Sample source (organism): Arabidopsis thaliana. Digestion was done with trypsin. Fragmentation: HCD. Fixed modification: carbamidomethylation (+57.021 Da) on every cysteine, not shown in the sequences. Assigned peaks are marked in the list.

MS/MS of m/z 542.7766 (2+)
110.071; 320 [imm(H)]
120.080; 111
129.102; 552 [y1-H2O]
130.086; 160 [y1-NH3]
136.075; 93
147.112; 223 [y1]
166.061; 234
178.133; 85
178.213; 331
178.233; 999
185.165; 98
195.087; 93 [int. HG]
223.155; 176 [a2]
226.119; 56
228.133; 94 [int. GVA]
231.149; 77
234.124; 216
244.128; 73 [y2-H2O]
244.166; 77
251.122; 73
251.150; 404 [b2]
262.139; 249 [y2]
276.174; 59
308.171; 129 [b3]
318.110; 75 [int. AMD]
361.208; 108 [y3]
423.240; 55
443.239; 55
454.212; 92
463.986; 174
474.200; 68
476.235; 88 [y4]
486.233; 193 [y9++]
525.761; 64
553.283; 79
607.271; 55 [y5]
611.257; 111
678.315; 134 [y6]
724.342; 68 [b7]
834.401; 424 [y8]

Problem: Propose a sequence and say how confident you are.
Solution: LHGVAMDVDK
Assignment confidence: secure

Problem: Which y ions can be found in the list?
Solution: y1, y2, y3, y4, y5, y6, y8 and y9.

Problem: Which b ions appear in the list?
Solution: b2, b3 and b7.

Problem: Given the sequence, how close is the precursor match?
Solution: m/z calculated: 542.7764. Resulting error: +0.3 ppm.

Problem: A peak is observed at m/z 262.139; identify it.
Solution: m/z 262.139 is identified as y2, representing the last 2 residues (DK), charge 1+.